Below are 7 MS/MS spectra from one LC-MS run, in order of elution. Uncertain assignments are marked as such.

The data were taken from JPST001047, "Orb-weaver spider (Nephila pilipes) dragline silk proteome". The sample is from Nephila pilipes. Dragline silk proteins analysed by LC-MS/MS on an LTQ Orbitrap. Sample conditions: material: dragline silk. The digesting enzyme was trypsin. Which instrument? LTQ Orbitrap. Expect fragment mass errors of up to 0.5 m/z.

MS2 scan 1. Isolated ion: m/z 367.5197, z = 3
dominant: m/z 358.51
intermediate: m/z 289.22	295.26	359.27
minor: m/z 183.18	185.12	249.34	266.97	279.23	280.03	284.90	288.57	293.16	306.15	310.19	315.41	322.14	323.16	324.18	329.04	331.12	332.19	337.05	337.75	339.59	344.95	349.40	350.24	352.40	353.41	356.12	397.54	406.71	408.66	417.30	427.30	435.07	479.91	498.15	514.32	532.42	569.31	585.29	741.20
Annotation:
m/z 289.22: y3+
m/z 417.30: y5+
m/z 356.12: b5+
m/z 427.30: b6+
m/z 498.15: b7+
m/z 406.71: b11++
Candidate sequences:
* AAAAAAAADGAGGR (prob. 90%)
Mods: none | Precursor error: +0.2 ppm | Neutral mass: 1099.537 Da | Peptide ends: one end was not made by the enzyme | Order not shown by the fragments: A8-D9, G10-A11, G12-R14

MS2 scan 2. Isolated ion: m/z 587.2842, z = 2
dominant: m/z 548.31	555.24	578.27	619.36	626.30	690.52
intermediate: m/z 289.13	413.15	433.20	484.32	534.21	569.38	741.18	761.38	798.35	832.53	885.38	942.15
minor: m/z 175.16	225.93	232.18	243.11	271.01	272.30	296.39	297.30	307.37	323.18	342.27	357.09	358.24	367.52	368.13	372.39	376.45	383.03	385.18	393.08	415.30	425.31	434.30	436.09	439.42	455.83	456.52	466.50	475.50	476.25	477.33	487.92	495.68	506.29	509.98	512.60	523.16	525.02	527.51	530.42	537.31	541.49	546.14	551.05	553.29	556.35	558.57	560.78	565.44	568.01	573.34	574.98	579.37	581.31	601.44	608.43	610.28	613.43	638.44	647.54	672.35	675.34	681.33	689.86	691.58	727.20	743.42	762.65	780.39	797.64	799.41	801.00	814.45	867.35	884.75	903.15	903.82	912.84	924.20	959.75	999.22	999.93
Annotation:
m/z 232.18: y2+
m/z 289.13: y3+
m/z 619.36: y7+
m/z 690.52: y8+
m/z 761.38: y9+
m/z 832.53: y10+
m/z 342.27: b5+
m/z 413.15: b6+
m/z 484.32: b7+
m/z 555.24: b8+
m/z 885.38: b12+
m/z 601.44: y7-H2O+
m/z 672.35: y8-H2O+
m/z 743.42: y9-H2O+
m/z 814.45: y10-H2O+
m/z 537.31: b8-H2O+
m/z 867.35: b12-H2O+
m/z 243.11: a4+
m/z 385.18: a6+
m/z 578.27: p-H2O++
m/z 556.35: b8+ 13C
m/z 691.58: y8+ 13C
Candidate sequences:
* GAAAAAAAGSGEGGR (prob. 99%)
Mods: none | Precursor error: +0.4 ppm | Neutral mass: 1172.554 Da | Peptide ends: one end was not made by the enzyme | Order not shown by the fragments: G1-A5, G9-E12, G14-R15

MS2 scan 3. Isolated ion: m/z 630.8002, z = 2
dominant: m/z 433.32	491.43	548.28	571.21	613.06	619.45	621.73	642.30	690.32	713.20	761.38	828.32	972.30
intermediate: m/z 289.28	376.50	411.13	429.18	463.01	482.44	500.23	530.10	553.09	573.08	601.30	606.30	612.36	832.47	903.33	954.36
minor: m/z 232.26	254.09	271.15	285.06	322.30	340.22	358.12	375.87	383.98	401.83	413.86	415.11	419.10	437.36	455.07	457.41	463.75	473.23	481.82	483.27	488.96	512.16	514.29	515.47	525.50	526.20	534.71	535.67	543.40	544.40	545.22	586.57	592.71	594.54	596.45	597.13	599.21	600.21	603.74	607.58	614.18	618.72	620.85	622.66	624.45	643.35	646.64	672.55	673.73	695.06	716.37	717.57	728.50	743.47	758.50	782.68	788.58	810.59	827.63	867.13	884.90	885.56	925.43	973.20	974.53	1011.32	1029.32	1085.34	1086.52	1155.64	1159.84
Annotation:
m/z 232.26: y2+
m/z 289.28: y3+
m/z 619.45: y7+
m/z 690.32: y8+
m/z 761.38: y9+
m/z 832.47: y10+
m/z 903.33: y11+
m/z 974.53: y12+
m/z 358.12: b5+
m/z 429.18: b6+
m/z 500.23: b7+
m/z 571.21: b8+
m/z 642.30: b9+
m/z 972.30: b13+
m/z 1029.32: b14+
m/z 1086.52: b15+
m/z 271.15: y3-H2O+
m/z 601.30: y7-H2O+
m/z 514.29: y13-H2O++
m/z 340.22: b5-H2O+
m/z 411.13: b6-H2O+
m/z 954.36: b13-H2O+
m/z 1011.32: b14-H2O+
m/z 621.73: p-H2O++
m/z 643.35: b9+ 13C
m/z 973.20: b13+ 13C
Candidate sequences:
* SGAAAAAAAGSGEGGR (prob. 99%)
Mods: none | Precursor error: +0.3 ppm | Neutral mass: 1259.586 Da | Peptide ends: one end was not made by the enzyme | Order not shown by the fragments: S1-A4, G10-E13

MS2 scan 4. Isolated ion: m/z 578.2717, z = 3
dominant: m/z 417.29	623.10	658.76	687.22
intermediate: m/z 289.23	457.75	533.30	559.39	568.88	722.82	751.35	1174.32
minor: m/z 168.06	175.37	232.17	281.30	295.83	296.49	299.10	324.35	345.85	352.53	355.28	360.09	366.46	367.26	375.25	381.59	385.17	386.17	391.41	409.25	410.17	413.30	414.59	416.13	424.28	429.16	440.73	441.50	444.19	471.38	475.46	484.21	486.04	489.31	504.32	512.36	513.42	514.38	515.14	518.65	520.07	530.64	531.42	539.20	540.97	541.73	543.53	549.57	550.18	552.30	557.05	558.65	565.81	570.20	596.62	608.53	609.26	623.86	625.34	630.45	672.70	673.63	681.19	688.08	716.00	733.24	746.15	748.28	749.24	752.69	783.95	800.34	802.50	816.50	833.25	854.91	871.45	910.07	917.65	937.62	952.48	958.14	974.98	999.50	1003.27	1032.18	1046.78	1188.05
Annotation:
m/z 232.17: y2+
m/z 289.23: y3+
m/z 417.29: y5+
m/z 559.39: y7+
m/z 630.45: y8+
m/z 623.10: y16++
m/z 375.25: b4+
m/z 489.31: b6+
m/z 552.30: b14++
m/z 658.76: b17++
m/z 687.22: b18++
m/z 722.82: b19++
m/z 751.35: b20++
Candidate sequences:
* GPGYGGEGASGAAAAAAGAGGR (prob. 99%)
Mods: none | Precursor error: +0.5 ppm | Neutral mass: 1731.793 Da | Peptide ends: one end was not made by the enzyme | Order not shown by the fragments: G1-Y4, E7-A14, G21-R22

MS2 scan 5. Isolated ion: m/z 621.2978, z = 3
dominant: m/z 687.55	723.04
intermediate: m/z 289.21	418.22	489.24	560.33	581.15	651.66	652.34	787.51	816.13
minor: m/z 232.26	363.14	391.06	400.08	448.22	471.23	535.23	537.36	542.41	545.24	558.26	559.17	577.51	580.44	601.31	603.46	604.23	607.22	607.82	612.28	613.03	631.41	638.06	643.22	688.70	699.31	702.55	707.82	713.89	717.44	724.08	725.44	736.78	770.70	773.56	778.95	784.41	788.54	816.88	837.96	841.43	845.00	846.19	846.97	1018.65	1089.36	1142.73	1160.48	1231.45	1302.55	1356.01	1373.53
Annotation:
m/z 232.26: y2+
m/z 289.21: y3+
m/z 418.22: y4+
m/z 489.24: y5+
m/z 560.33: y6+
m/z 631.41: y7+
m/z 702.55: y8+
m/z 773.56: y9+
m/z 707.82: y18++
m/z 391.06: b4+
m/z 448.22: b5+
m/z 1018.65: b13+
m/z 1089.36: b14+
m/z 545.24: b14++
m/z 1160.48: b15+
m/z 581.15: b15++
m/z 1231.45: b16+
m/z 1302.55: b17+
m/z 1373.53: b18+
m/z 687.55: b18++
m/z 723.04: b19++
m/z 787.51: b20++
m/z 816.13: b21++
m/z 400.08: y4-H2O+
m/z 471.23: y5-H2O+
m/z 542.41: y6-H2O+
m/z 651.66: y17++ or b17++
Candidate sequences:
* GIGYGP[Oxidation]GGGSGAAAAAAAAEGGR (prob. 60%)
Neutral mass: 1860.872 Da

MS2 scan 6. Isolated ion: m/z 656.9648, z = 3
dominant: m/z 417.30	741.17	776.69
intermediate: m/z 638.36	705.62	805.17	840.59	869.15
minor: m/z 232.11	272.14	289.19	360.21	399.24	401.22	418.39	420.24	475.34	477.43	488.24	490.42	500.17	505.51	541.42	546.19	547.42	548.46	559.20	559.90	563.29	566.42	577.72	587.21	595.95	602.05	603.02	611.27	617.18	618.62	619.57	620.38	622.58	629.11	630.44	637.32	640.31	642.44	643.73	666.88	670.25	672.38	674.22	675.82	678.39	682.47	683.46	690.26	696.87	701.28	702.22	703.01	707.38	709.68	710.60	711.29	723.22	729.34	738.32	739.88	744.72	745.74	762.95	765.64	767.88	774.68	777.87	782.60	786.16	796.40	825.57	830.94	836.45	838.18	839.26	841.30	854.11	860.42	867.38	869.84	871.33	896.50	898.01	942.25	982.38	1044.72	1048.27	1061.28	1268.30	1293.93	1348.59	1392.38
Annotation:
m/z 232.11: y2+
m/z 289.19: y3+
m/z 360.21: y4+
m/z 417.30: y5+
m/z 488.24: y6+
m/z 559.20: y7+
m/z 630.44: y8+
m/z 611.27: b6+
m/z 982.38: b11+
m/z 670.25: b16++
m/z 705.62: b17++
m/z 741.17: b18++
m/z 776.69: b19++
m/z 805.17: b20++
m/z 840.59: b21++
m/z 869.15: b22++
m/z 898.01: b23++
m/z 796.40: b20-H2O++
m/z 418.39: y5+ 13C
Candidate sequences:
* GYGP[Oxidation]GYGGEGASGAAAAAAGAGGR (prob. 30%)
Neutral mass: 1967.873 Da

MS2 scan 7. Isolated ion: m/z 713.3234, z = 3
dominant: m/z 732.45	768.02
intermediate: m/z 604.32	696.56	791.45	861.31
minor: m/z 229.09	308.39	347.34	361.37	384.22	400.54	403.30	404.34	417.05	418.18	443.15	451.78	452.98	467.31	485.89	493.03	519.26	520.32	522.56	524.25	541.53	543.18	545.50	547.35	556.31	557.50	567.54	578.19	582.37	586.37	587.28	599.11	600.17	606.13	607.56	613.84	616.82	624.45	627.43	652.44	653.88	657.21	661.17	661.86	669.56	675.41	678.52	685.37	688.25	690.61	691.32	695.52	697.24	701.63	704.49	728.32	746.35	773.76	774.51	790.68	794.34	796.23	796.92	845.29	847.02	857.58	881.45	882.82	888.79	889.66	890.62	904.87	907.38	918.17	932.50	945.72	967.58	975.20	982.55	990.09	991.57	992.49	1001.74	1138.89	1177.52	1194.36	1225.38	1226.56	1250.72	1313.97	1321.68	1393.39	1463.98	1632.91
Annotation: none
Candidate sequences: unassigned
Neutral mass: 2136.948 Da